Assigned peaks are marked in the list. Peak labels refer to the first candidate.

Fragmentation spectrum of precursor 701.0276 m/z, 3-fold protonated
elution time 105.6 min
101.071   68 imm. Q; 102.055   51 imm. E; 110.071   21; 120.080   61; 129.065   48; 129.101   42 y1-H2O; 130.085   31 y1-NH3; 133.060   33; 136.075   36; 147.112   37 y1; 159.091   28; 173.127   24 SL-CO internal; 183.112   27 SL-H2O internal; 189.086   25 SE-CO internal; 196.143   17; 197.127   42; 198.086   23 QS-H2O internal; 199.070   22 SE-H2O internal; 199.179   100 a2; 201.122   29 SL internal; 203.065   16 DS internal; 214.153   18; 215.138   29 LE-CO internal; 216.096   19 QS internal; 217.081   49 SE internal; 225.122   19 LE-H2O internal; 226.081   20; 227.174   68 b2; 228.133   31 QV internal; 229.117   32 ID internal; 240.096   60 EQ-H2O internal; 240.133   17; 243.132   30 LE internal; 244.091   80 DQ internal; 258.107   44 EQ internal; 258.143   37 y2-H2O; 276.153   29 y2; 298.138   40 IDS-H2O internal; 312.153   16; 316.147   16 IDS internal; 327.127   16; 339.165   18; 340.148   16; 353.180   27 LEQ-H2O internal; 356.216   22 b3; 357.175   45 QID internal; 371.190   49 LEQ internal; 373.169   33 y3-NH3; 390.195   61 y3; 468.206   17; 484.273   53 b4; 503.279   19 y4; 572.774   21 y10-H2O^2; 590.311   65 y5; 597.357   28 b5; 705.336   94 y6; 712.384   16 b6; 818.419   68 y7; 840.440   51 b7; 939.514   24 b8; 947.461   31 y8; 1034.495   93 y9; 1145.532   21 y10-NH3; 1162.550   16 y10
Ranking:
1. ILEQIDQVQSEIDSLNEK, probability 99%
Chemical formula: C89H149N23O35
Calculated monoisotopic mass: 2100.0586 Da
Mass error: +1.1 ppm
Bond coverage: 16 of 17
Source protein: BMA-SPR-2 (Bma-spr-2, A0A0H5SBS3)
Protein positions: 32-49
Measured neutral mass: 2100.061 Da

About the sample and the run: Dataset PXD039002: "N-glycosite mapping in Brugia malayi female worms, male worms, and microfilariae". Origin (species): Brugia malayi. Enzyme: trypsin. Instrument: Q Exactive; fragmentation: HCD.